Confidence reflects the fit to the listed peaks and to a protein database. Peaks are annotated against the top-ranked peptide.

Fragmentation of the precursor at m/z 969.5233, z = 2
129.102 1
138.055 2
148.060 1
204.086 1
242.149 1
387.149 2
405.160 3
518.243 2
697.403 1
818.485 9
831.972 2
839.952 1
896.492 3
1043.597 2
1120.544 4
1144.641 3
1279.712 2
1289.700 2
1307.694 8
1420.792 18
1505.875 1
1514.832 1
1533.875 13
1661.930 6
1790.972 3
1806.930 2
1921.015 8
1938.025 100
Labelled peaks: precursor at 1938.025 | b12 at 1420.792 | b13 at 1533.875 | b7 at 818.485 | b11 at 1307.694 | b14 at 1661.930 | y9 at 1120.544 | b15 at 1790.972 | y3 at 405.160 | b10 at 1144.641 | y3-18 at 387.149 | b9 at 1043.597 | b11-18 at 1289.700 | y4 at 518.243 | a11 at 1279.712 | a13 at 1505.875 | y1 at 148.060
Match: VKRGTYLPQTYIIQEE, 99%
Modifications: none; Calculated monoisotopic mass: 1937.0258 Da; Mass error: +3.2 ppm; Share of listed intensity explained: 88%; Protein's organism: Bos taurus; Residues whose order the peaks leave open: V1-L7, P8-Q9

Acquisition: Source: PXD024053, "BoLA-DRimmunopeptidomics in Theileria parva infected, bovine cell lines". This one is from Bos taurus. Was there a digestion step? No, the peptides were measured without protease treatment.